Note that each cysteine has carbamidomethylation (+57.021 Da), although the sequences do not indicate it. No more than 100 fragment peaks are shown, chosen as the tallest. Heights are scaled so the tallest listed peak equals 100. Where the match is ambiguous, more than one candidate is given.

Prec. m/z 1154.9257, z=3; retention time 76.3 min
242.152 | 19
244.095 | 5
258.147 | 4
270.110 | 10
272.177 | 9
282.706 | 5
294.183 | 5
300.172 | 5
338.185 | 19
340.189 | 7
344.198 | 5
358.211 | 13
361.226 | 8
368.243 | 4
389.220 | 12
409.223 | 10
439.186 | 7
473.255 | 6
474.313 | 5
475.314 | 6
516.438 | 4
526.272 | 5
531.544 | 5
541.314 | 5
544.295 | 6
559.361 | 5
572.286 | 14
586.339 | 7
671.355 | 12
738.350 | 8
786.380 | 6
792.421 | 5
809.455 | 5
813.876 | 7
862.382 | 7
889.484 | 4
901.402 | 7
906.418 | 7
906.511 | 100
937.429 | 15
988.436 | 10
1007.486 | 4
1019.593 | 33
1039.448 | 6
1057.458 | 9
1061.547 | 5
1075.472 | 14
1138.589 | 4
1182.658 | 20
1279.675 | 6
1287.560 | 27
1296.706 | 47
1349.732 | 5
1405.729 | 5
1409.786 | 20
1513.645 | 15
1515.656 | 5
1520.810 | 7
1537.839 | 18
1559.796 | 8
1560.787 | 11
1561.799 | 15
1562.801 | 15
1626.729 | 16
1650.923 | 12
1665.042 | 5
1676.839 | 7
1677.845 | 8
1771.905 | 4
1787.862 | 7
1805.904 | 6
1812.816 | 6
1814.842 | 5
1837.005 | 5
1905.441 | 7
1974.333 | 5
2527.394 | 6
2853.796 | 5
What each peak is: int. IQ 242.15, int. IW-CO 272.18, int. IW 300.17, b3 338.19, int. PEI 340.19, b4 409.22, int. PDPE 439.19, int. PEIW 526.27, int. IWIQ 541.31, y5 559.36, b5 572.29, b6 671.36, int. PDPEIW 738.35, b7 786.38, y7-NH3 792.42, y7 809.46, b15++ 813.88, y8-NH3 889.48, b8 901.40, y8 906.51, b9 988.44, y9 1019.59, b10-H2O 1057.46, b10 1075.47, y10 1182.66, y11-NH3 1279.68, b12 1287.56, y11 1296.71, y12 1409.79, b14 1513.65, y13-NH3 1520.81, y13 1537.84, b15 1626.73, y14 1650.92, b16 1812.82, y15 1837.01
Candidate sequences:
1. SHLAYVDDSSPDPEIWIQLNYLPSYGTLLR - 99%
Modified residues: none | Elemental formula: C159H236N38O49 | Monoisotopic mass: 3461.7143 Da | Matched intensity: 64% | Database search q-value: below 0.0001 | Species: Homo sapiens | Precursor neutral mass: 3461.755 Da | Residues whose order the peaks leave open: S1-L3, P11-D12, P13-E14, S24-Y25, G26-R30

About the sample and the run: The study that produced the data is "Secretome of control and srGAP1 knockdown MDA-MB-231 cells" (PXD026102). The sample is from Homo sapiens. Experimental condition: strain: MDA-MB-231; material: conditioned medium (secretome); health: breast cancer; time: 48 h conditioning. The digesting enzyme was trypsin. Source instrument: Q Exactive HF.